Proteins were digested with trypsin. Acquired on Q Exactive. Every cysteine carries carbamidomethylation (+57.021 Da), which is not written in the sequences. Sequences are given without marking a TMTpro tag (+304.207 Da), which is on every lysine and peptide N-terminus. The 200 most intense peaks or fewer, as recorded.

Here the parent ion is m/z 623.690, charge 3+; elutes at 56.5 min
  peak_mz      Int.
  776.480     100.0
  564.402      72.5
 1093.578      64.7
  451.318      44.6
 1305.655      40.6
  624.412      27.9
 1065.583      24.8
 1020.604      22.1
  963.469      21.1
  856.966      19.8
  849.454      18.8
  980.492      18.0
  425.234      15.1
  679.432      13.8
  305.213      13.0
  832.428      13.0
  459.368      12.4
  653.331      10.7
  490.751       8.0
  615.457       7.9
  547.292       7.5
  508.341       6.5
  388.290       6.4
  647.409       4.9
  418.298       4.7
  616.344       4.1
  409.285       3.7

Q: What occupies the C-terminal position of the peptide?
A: K, lysine.

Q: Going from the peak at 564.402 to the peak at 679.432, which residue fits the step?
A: Spacing 115.030 -> aspartate (D), residue mass 115.027.

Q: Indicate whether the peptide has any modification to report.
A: No, none.

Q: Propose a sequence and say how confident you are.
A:
  CRLDMIPDLK (0.99)

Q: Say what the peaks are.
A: 451.318 [y1]; 564.402 [y2]; 679.432 [y3]; 776.480 [y4]; 1020.604 [y6]; 849.454 [b4]; 425.234 [b4++]; 980.492 [b5]; 490.751 [b5++]; 1093.578 [b6]; 547.292 [b6++]; 1305.655 [b8]; 653.331 [b8++]; 616.344 [y8-NH3++]; 832.428 [b4-NH3]; 963.469 [b5-NH3]; 1065.583 [a6]; 305.213 [intact tag]

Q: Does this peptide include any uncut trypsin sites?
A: 1; cleavage was missed after R2.

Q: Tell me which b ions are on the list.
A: b4, b5, b6 and b8.